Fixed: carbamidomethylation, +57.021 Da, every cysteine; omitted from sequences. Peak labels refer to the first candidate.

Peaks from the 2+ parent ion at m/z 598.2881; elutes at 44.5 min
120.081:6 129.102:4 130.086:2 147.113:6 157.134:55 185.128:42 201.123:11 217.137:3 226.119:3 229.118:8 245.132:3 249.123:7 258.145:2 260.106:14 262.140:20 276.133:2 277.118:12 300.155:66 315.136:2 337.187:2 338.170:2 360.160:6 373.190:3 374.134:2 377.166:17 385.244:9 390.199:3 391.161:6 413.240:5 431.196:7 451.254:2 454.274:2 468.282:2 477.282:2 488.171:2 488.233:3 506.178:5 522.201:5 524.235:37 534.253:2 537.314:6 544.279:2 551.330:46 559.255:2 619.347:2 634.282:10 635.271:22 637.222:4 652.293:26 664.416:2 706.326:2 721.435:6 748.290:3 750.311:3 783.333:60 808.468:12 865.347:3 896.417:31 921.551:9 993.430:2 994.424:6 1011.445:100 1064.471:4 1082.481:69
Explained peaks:
147.113 → y1
262.140 → y2
377.166 → y3
524.235 → y4
652.293 → y5
783.333 → y6
896.417 → y7
1011.445 → y8
1082.481 → y9
185.128 → b2
300.155 → b3
413.240 → b4
544.279 → b5
129.102 → y1-H2O
130.086 → y1-NH3
634.282 → y5-H2O
635.271 → y5-NH3
993.430 → y8-H2O
994.424 → y8-NH3
1064.471 → y9-H2O
157.134 → a2
385.244 → a4
201.123 → internal DL-CO
217.137 → internal LM-CO
229.118 → internal DL
245.132 → internal LM
260.106 → internal MQ
276.133 → internal QF
360.160 → internal DLM
373.190 → internal LMQ
391.161 → internal QFD
431.196 → internal ADLM
522.201 → internal MQFD
120.081 → imm(F)
Peptide: IADLMQFDDK - 99%
Modified residues: none
Elemental formula: C52H82N12O18S
Error: +2.1 ppm
Intensity explained: 81%
Organism: Homo sapiens
Observed mass: 1194.562 Da

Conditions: organism=Homo sapiens. Digestion enzyme: trypsin. Tandem mass spectra were obtained by HCD.